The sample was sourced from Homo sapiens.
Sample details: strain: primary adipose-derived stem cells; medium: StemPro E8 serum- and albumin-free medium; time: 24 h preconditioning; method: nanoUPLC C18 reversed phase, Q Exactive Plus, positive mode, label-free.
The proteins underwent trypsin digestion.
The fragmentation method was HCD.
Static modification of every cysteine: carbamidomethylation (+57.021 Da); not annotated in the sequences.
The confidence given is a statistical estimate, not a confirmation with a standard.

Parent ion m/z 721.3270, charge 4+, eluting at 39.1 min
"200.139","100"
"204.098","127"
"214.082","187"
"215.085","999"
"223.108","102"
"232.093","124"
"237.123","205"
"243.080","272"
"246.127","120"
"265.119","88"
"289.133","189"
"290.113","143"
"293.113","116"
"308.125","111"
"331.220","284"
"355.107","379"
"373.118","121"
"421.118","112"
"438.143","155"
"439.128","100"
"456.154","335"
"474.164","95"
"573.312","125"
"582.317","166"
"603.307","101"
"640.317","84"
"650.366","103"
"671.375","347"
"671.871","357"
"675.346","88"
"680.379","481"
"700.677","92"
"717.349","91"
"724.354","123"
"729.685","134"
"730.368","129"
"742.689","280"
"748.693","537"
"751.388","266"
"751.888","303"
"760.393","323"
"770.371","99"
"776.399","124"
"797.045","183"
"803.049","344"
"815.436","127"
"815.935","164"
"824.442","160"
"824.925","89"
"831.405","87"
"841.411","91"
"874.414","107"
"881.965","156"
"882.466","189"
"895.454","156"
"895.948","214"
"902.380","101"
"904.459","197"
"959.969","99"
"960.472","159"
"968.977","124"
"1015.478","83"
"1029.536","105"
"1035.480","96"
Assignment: CVN[Deamidated]TYGSYECKCPVGYVLREDRR, likely, 80%; or CVNTYGSYECKCPVGYVLREDRR at M+1, long shot, 10%
Deamidation and a 13C precursor both add about 1 Da.
Source protein: Fibrillin-1 (FBN1, P35555); Location: 2221-2243; Precursor neutral mass: 2881.279 Da
Annotation (top candidate):
- 331.220: y2 +RR
- 582.317: y9++
- 680.379: y11++ +PV
- 760.393: y12++ +C
- 824.442: y13++ +K
- 904.459: y14++ +C
- 603.307: y14+++
- 968.977: y15++ +E
- 700.677: y16+++ +Y
- 729.685: y17+++ +S
- 748.693: y18+++ +G
- 803.049: y19+++ +Y
- 573.312: y9-H2O++
- 671.375: y11-H2O++
- 671.871: y11-NH3++
- 751.388: y12-H2O++
- 751.888: y12-NH3++
- 815.436: y13-H2O++
- 815.935: y13-NH3++
- 895.454: y14-H2O++
- 895.948: y14-NH3++
- 959.969: y15-H2O++
- 960.472: y15-NH3++
- 237.123: int TY-CO
- 265.119: int TY
- 289.133: int CK
- 290.113: int YGS-H2O
- 293.113: int YE
- 308.125: int YGS